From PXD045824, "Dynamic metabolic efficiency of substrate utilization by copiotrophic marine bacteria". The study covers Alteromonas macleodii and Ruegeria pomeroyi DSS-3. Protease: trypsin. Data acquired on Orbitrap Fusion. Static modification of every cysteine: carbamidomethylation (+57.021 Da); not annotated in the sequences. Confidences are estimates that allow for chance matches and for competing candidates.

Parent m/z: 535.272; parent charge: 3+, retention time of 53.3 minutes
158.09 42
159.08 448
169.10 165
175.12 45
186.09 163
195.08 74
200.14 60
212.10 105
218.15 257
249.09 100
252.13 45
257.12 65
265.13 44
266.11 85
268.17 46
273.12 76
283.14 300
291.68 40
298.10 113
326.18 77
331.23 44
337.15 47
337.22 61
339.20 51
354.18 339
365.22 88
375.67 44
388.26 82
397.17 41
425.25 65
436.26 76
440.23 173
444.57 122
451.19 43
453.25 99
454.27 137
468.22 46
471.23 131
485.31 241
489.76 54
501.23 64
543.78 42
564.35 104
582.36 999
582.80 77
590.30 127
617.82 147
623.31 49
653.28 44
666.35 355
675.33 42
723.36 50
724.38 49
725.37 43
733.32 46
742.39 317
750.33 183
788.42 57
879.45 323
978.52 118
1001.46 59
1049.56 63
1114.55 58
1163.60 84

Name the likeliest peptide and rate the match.
SANPANAVHCPPGLAK
Certainty: confident

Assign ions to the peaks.
158.09 internal AN-CO, 159.08 b2, 169.10 internal PA, 186.09 internal AN, 200.14 y2-H2O, 212.10 internal NP, 218.15 y2, 252.13 internal PPG, 257.12 internal ANA, 268.17 internal PGL, 273.12 b3, 283.14 internal ANP, 291.68 y6^2, 298.10 internal HC, 331.23 y3, 339.20 internal PGLA, 354.18 internal ANPA, 365.22 internal PPGL, 388.26 y4, 397.17 internal VHC, 440.23 y8^2, 444.57 y13^3, 453.25 internal PANAV, 485.31 y5, 489.76 y9^2, 582.36 y6, 590.30 internal PANAVH, 617.82 y12^2, 666.35 y13^2, 723.36 y14^2, 742.39 y7, 879.45 y8, 978.52 y9, 1049.56 y10, 1163.60 y11